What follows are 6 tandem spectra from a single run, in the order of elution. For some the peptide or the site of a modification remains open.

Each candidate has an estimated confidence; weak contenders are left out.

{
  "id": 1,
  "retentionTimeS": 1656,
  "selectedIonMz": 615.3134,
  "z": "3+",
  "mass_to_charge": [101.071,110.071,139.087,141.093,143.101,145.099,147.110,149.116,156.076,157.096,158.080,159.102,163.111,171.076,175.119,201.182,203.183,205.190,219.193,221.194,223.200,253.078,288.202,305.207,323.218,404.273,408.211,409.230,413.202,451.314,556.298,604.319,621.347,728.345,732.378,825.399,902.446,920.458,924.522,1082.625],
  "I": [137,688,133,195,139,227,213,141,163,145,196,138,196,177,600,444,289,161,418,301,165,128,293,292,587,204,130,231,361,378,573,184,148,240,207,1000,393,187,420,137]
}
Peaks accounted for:
immonium Q 101.071
immonium H 110.071
y1 175.119
y3 409.230
y7^2 413.202
y4 556.298
b3-17 604.319
b3 621.347
y6 728.345
b4 732.378
y7 825.399
b6-18 902.446
b6 920.458
Plausible peptides:
* [+304.2054]-QSTQ[-17.0265]TSVPGDFPHR 0.65
* [+304.2054]-Q[-17.0265]STQTSVPGDFPHR 0.10
* something else 0.25

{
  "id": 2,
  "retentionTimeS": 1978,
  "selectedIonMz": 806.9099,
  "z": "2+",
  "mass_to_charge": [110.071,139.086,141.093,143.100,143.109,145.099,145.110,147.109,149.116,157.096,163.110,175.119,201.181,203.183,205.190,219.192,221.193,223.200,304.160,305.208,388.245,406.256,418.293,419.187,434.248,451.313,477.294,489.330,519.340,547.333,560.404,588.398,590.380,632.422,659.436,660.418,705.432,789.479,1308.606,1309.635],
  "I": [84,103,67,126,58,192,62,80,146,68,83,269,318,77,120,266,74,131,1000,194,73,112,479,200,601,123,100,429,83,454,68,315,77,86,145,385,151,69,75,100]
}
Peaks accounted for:
y1 175.119
y2 304.160
b1 406.256
y3 419.187
b2 477.294
b3 590.380
Plausible peptides:
* [+304.2054]-TALGTMTVDN[+0.9840]ER 0.99
Error: -1.8 ppm
Protein: c-Myc-binding protein (C7M84_007323, A0A3R7STD3)
Protein positions: 27-38
Protein's organism: Penaeus vannamei

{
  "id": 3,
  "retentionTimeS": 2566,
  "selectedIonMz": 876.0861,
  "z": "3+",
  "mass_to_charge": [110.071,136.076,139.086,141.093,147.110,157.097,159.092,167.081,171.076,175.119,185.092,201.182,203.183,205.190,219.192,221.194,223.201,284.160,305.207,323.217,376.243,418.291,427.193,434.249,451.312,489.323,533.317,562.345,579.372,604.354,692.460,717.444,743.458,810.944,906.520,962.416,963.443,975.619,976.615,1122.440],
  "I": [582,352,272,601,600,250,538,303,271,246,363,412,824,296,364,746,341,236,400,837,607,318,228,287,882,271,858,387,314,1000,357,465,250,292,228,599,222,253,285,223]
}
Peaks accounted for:
immonium Y 136.076
y1 175.119
b1 418.291
b2 533.317
b4 743.458
b5 906.520
y7 962.416
y8 1122.440
Plausible peptides:
* [+304.2054]-LDPLYTPGSNAAC[+57.0215]PEQLC[+57.0215]C[+57.0215]R 0.90
Error: +2.8 ppm
Protein: Sphingomyelin phosphodiesterase (C7M84_010763, A0A423T323)
Protein positions: 203-222
Protein's organism: Penaeus vannamei

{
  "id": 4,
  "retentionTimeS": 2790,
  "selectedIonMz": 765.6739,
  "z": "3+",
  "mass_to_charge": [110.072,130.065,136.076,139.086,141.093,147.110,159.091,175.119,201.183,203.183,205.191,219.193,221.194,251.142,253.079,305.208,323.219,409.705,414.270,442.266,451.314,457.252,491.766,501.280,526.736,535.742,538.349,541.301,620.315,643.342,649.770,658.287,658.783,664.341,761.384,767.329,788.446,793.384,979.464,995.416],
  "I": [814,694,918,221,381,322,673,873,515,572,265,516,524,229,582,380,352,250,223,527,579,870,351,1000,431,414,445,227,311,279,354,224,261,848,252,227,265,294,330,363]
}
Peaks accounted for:
immonium H 110.072
immonium Y 136.076
immonium W 159.091
y1 175.119
y4^2 251.142
b5^2 409.705
b1 442.266
y4 501.280
b7-18^2 526.736
b7^2 535.742
b9-18^2 649.770
b9^2 658.783
y5 664.341
b4 761.384
y6 793.384
y7 979.464
Plausible peptides:
* [+304.2054]-HGFDGLDMDWEYPTQR + an aluminium ion in place of three protons (+23.958 Da) (site open) 0.90

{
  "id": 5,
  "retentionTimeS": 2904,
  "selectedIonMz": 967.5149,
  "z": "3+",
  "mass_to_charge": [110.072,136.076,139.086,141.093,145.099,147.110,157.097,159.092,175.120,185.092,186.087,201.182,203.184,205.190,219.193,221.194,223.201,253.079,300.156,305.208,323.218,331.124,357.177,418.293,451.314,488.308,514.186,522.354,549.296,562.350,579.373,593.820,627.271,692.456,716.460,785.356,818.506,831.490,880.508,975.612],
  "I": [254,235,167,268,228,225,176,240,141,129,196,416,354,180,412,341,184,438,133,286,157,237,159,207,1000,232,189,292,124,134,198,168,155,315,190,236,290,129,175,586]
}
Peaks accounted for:
b1 418.293
y1 451.314
y2 522.354
b4 716.460
b5 831.490
y5 880.508
Plausible peptides:
* [+304.2054]-LNAIDQSSALMSDQLQTQQ[+0.9840]AK[+304.2054] isolated at M+1 0.55
* something else 0.45

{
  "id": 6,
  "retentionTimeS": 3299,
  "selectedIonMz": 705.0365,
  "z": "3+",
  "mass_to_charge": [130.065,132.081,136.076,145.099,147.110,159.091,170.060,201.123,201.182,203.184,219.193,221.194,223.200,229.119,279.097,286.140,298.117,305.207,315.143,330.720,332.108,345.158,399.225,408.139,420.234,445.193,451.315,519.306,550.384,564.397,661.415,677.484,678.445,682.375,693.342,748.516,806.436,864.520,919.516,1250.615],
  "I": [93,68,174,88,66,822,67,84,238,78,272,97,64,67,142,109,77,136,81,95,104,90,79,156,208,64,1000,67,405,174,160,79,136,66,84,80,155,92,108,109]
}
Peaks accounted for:
immonium Y 136.076
immonium W 159.091
internal-EV-28 201.123
internal-EV 229.119
b2 279.097
internal-GLD 286.140
internal-WQ 315.143
internal-C[+57.0215]AL 345.158
internal-LGLD 399.225
b3 408.139
y1 451.315
y2 550.384
y3-17 661.415
y3 678.445
y4 864.520
Plausible peptides:
* YDEVC[+57.0215]ALGLDLWQVK[+304.2054] 0.90
Error: +0.4 ppm

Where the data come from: The biological source of the sample is Penaeus vannamei. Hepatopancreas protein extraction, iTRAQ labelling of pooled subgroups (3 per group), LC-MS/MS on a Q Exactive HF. The digesting enzyme was trypsin. Spectra were acquired on Q Exactive HF.